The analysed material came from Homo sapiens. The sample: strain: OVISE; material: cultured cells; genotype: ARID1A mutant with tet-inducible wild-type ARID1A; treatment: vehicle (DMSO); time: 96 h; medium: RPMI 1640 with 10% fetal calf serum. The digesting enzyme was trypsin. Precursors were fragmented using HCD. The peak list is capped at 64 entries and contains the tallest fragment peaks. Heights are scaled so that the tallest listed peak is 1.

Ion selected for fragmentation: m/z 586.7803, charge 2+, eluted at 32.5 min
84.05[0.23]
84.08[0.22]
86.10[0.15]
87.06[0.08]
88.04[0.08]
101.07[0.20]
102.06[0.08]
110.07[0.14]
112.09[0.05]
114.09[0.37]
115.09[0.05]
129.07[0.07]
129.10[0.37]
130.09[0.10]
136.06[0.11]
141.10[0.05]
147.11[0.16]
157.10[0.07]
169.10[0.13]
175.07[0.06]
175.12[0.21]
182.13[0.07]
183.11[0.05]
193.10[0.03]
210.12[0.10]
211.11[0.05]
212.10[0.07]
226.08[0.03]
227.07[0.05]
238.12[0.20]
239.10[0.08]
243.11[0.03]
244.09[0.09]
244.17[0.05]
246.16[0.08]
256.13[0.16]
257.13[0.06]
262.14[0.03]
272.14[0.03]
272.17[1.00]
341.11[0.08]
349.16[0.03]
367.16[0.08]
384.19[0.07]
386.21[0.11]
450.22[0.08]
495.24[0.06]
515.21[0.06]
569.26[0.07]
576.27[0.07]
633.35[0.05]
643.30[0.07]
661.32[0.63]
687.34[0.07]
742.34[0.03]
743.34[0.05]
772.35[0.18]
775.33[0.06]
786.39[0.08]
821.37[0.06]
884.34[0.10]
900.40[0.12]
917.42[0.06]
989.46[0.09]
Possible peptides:
* (ac)-VNQQPNTSDK, probability 0.99
Modifications: acetylation on the N-terminus | Calculated mass: 1171.5469 Da | Error: -0.8 ppm | Matched intensity: 48% | Cleavages seen: 6 of 9 | Species: Homo sapiens | Neutral mass: 1171.546 Da | Order taken from the database: V1-N2, P5-N6, T7-S8
Peak assignments:
84.05 imm. Q-NH3
84.08 imm. K-NH3
87.06 imm. N
88.04 imm. D
101.07 imm. Q
114.09 a1+
129.10 y1-H2O+
130.09 y1-NH3+
147.11 y1+
238.12 b2-H2O+
239.10 b2-NH3+
256.13 b2+
262.14 y2+
367.16 b3-NH3+
384.19 b3+
450.22 y4+
515.21 internal PNTSD
643.30 y6-H2O+
661.32 y6+
772.35 y7-NH3+
900.40 y8-NH3+
917.42 y8+